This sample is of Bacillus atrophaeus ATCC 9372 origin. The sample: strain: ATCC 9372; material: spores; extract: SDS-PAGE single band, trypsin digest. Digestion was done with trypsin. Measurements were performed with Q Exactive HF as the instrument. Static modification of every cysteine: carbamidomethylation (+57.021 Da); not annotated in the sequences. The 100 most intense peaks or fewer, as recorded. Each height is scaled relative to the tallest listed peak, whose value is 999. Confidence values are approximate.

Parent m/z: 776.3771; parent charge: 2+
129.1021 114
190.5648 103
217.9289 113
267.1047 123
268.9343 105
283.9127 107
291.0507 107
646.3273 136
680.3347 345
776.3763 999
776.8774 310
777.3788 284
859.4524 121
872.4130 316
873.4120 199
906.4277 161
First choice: LGKDHEPEPAMAEK - 60%
Neutral mass: 1550.740 Da
Labelled peaks:
m/z 129.10: y1-H2O
m/z 646.33: y6
m/z 680.33: b6
m/z 776.38: precursor^2
m/z 776.88: precursor^2 isotope
m/z 777.38: precursor^2 2nd isotope
m/z 872.41: y8
m/z 873.41: y8 isotope
m/z 906.43: b8